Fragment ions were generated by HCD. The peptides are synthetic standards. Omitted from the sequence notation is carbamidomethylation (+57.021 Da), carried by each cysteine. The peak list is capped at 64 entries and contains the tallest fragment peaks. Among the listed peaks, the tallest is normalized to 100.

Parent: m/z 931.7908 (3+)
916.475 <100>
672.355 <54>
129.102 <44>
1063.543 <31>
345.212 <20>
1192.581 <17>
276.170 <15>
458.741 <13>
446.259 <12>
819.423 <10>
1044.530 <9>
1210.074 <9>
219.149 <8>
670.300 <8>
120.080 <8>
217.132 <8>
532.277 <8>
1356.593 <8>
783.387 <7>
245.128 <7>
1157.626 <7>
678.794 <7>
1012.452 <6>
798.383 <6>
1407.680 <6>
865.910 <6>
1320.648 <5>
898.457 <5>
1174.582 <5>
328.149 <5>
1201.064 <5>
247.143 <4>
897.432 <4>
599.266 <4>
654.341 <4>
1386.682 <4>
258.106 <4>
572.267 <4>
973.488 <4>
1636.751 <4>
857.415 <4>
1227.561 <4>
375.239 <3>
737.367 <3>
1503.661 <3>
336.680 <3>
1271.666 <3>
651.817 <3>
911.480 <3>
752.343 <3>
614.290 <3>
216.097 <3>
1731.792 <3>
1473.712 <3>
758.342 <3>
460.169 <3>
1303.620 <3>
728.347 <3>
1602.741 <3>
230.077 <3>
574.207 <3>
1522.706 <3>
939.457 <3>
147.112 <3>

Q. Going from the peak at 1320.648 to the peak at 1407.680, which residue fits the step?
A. Delta = 87.032; match: serine (S) (residue mass 87.032).

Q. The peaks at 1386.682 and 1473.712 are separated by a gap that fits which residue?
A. A residue mass of 87.032, that of serine (S), matches the observed gap of 87.030.

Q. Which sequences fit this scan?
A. VFKPPSSTEALNDSQEFPFPETPTK (confident, 99%)

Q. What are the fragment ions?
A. imm. F 120.080, y_1-H2O 129.102, y_1 147.112, internal-SQ 216.097, internal-FP-CO 217.132, a_2 219.149, internal-ND 230.077, internal-FP 245.128, b_2 247.143, internal-QE 258.106, b_5-H2O^2+ 276.170, internal-PET 328.149, y_6^2+ 336.680, y_3 345.212, b_3 375.239, y_4 446.259, y_8^2+ 458.741, internal-DSQE 460.169, y_9^2+ 532.277, internal-PFPET 572.267, internal-PPSSTE 599.266, y_11-H2O^2+ 651.817, y_6-H2O 654.341, y_6 672.355, b_14-H2O^2+ 728.347, b_14^2+ 737.367, y_7 819.423, b_16-NH3^2+ 857.415, b_16^2+ 865.910, y_8-H2O 898.457, y_8 916.475, b_17^2+ 939.457, b_9 973.488, b_10 1044.530, y_9 1063.543, b_11 1157.626, y_10-H2O 1174.582, y_10 1192.581, y_22-H2O^2+ 1201.064, y_22^2+ 1210.074, b_12 1271.666, y_11-NH3 1303.620, y_11 1320.648, b_13 1386.682, y_12 1407.680, b_14 1473.712, y_13 1522.706, y_14 1636.751, y_15-H2O 1731.792

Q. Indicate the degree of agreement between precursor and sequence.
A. Against the calculated m/z of 931.7921, the error is -1.4 ppm.